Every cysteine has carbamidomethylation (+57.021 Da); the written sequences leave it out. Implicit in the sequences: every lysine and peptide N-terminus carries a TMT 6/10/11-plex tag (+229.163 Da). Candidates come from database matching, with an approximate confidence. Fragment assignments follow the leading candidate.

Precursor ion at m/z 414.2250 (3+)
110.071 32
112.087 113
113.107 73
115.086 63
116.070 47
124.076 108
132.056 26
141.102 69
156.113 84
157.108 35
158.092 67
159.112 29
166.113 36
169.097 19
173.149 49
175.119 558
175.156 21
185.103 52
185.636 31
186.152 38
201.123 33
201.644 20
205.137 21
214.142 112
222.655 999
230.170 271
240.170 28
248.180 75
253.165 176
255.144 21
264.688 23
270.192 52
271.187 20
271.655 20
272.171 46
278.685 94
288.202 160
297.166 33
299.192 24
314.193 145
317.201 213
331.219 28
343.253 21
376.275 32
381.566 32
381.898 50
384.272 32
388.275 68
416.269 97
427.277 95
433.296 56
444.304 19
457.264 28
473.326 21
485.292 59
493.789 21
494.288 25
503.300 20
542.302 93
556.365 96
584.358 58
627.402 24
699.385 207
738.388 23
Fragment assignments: 112.087 -> immonium R-NH3, 157.108 -> y1-H2O+, 158.092 -> y1-NH3+, 166.113 -> y2++, 175.119 -> y1+, 214.142 -> y3-NH3++, 222.655 -> y3++, 230.170 -> intact tag, 270.192 -> int IR, 271.655 -> y4-NH3++, 314.193 -> y2-NH3+, 317.201 -> b1+, 331.219 -> y2+, 381.566 -> prec-H3PO4+++, 388.275 -> a2+, 416.269 -> b2+, 427.277 -> y3-NH3+, 444.304 -> y3+, 485.292 -> b3-H3PO4+, 542.302 -> y4-NH3+, 584.358 -> b4-H3PO4+, 699.385 -> b5-H3PO4+
Interpretation: SVS(ph)VDIRR - firm, 99%
Monoisotopic mass: 1239.6539 Da
Error: -0.6 ppm
Source protein: Ankyrin repeat domain-containing protein 11 (ANKRD11, Q6UB99)
Location: 1790-1797
Measured neutral mass: 1239.653 Da
Order not shown by the fragments: S3-D5

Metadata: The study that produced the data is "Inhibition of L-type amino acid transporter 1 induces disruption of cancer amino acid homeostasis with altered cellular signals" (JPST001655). Material from Homo sapiens was analysed. Tryptic phosphopeptides enriched by Fe(III)-IMAC, TMT 10-plex labeled, mixed, high pH C18 fractionated; nano LC-MS/MS on Q Exactive, MS2-based TMT quantitation. Experimental condition: material: biliary tract cancer cells; strain: KKU-100; time: 15 min; extract: Fe(III)-IMAC phosphopeptide enrichment. The sample was digested using trypsin. Run on Q Exactive.